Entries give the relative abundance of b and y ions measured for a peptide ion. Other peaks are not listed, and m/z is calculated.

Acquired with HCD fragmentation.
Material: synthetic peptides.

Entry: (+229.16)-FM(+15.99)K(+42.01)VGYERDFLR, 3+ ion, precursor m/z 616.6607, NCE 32
175.119 = 95 y1; 288.203 = 6 y2; 347.693 = 27 b3^2+; 353.703 = 43 y5^2+; 377.239 = 15 b1;
418.225 = 4 y6^2+; 425.738 = 4 b5^2+; 435.271 = 100 y3; 524.274 = 8 b2; 528.267 = 5 y8^2+;
550.298 = 14 y4; 577.801 = 6 y9^2+; 649.842 = 6 b8^2+; 662.854 = 11 y10^2+; 694.380 = 22 b3;
707.355 = 50 b9^2+; 780.890 = 21 b10^2+; 793.448 = 10 b4; 837.432 = 37 b11^2+; 850.469 = 8 b5

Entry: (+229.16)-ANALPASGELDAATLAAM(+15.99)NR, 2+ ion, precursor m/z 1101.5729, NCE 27
175.119 = 3 y1; 289.162 = 1 y2; 301.207 = 7 b1; 415.250 = 8 b2; 436.197 = 1 y3;
486.287 = 25 b3; 507.234 = 3 y4; 578.271 = 4 y5; 599.371 = 100 b4; 691.356 = 2 y6;
696.424 = 1 b5; 767.461 = 6 b6; 792.403 = 2 y7; 802.391 = 4 y16^2+; 854.493 = 5 b7;
863.440 = 2 y8; 911.515 = 1 b8; 934.477 = 19 y9; 1040.557 = 4 b9; 1049.504 = 2 y10;
1153.641 = 2 b10; 1162.589 = 2 y11; 1268.668 = 13 b11; 1348.653 = 2 y13; 1410.743 = 2 b13;
1435.685 = 2 y14; 1603.774 = 19 y16; 1695.911 = 1 b16; 1716.859 = 1 y17

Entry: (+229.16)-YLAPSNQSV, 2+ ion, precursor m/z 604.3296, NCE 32
118.086 = 4 y1; 205.118 = 14 y2; 333.177 = 1 y3; 393.234 = 7 b1; 506.318 = 17 b2;
577.355 = 100 b3; 631.305 = 4 y6; 674.407 = 1 b4; 761.440 = 17 b5; 875.482 = 19 b6;
1003.541 = 7 b7

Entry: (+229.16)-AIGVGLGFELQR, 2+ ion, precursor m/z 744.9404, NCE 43
175.119 = 59 y1; 301.207 = 100 b1; 303.178 = 11 y2; 375.201 = 3 y6^2+; 414.291 = 30 b2;
416.262 = 29 y3; 471.313 = 44 b3; 545.304 = 5 y4; 570.381 = 20 b4; 627.403 = 39 b5;
692.373 = 2 y5; 740.487 = 10 b6; 749.394 = 6 y6; 797.508 = 27 b7; 862.478 = 2 y7;
919.500 = 7 y8; 944.577 = 6 b8; 1018.568 = 2 y9; 1073.619 = 5 b9; 1075.589 = 10 y10;
1188.674 = 5 y11; 1314.762 = 3 b11

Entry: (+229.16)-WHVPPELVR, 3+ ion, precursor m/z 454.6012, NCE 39
175.119 = 22 y1; 274.187 = 4 y2; 277.158 = 23 b2^2+; 307.187 = 29 y5^2+; 326.692 = 2 b3^2+;
355.713 = 25 y6^2+; 387.271 = 24 y3; 416.250 = 55 b1; 516.314 = 21 y4; 553.308 = 100 b2;
613.367 = 95 y5; 652.377 = 12 b3; 710.420 = 57 y6